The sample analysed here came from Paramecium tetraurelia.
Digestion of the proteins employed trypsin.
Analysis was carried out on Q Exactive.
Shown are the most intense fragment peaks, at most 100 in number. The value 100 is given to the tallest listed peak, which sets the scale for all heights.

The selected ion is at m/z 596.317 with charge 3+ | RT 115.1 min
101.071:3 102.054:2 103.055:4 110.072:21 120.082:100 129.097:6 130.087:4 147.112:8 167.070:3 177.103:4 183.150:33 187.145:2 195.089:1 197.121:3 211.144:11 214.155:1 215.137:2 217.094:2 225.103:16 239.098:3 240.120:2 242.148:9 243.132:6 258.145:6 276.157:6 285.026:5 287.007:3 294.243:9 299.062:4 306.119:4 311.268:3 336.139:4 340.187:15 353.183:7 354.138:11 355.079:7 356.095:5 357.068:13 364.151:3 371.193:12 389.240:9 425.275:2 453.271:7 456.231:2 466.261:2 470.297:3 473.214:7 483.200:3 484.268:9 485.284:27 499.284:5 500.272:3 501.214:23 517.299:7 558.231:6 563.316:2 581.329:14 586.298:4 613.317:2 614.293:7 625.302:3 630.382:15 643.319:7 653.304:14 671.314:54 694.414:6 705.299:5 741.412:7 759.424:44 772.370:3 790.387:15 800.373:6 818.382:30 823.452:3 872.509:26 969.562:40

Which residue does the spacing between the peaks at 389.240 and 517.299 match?
The observed gap, 128.059, agrees with the residue mass of glutamine (Q), 128.059.

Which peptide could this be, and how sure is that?
HSEFIGFPIELQIEK
Probability correct: 99%
Alternatives: none in contention

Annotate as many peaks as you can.
147.11: y1, 276.16: y2, 389.24: y3, 517.30: y4, 630.38: y5, 759.42: y6, 872.51: y7, 969.56: y8, 485.28: y8++, 354.14: b3, 501.21: b4, 614.29: b5, 671.31: b6, 818.38: b7, 130.09: y1-NH3, 258.15: y2-H2O, 499.28: y4-H2O, 500.27: y4-NH3, 741.41: y6-H2O, 483.20: b4-H2O, 653.30: b6-H2O, 800.37: b7-H2O, 473.21: a4, 586.30: a5, 643.32: a6, 790.39: a7, 183.15: int PI-CO, 211.14: int PI, 214.16: int LQ-CO, 215.14: int IE-CO, 242.15: int LQ, 243.13: int IE, 340.19: int PIE, 353.18: int ELQ-H2O, 364.15: int SEF, 371.19: int ELQ, 453.27: int PIEL, 581.33: int PIELQ, 694.41: int PIELQI, 101.07: immonium Q, 102.05: immonium E, 110.07: immonium H, 120.08: immonium F

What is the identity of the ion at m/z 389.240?
The peak at m/z 389.240 is assigned to y3, which represents the last 3 residues (IEK), charge 1+.

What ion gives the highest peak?
Assignment for m/z 120.082: immonium F, i.e. the immonium ion of phenylalanine.

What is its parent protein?
Histidine kinase/HSP90-like ATPase domain-containing protein (GSPATT00027802001, A0BE04), residues 205 to 219; number of other genes with the same peptide: 5.